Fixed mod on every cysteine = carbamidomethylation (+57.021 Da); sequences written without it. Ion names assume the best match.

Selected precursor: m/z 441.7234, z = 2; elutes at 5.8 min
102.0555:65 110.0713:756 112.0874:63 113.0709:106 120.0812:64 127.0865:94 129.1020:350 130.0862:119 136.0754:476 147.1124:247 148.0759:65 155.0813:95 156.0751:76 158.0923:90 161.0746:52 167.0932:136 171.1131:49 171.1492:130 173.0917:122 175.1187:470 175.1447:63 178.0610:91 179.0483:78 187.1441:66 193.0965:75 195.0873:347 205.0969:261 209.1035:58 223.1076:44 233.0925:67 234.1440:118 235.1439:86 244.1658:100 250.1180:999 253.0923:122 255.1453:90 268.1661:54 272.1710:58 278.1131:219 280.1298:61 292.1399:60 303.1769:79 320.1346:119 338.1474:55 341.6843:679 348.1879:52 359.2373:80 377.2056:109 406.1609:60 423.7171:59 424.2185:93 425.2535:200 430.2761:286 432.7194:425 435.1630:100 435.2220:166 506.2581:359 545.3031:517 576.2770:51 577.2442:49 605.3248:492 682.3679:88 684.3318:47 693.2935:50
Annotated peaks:
  175.1187 y1
  359.2373 y3
  430.2761 y4
  545.3031 y5
  682.3679 y6
  341.6843 y6++
  377.2056 y7++
  338.1474 b3
  158.0923 y1-NH3
  320.1346 b3-H2O
  435.1630 b4-H2O
  577.2442 b6-H2O
  102.0555 a1
  173.0917 a2
  432.7194 p-H2O++
  110.0713 Imm-H
  112.0874 Imm-R-NH3
Peptide: EAHDAAIR
ID confidence: near certain, 99%
Intensity explained: 37% | Precursor neutral mass: 881.432 Da

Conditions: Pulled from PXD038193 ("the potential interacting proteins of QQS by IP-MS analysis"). The sample under study is from Arabidopsis thaliana. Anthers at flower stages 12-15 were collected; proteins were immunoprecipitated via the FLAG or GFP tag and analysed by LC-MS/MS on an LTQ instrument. The sample: material: anthers; time: flower stage 12-15; genotype: wild type; extract: anti-FLAG immunoprecipitation. Digestion was done with trypsin. Fragmentation by HCD; spectra measured on LTQ.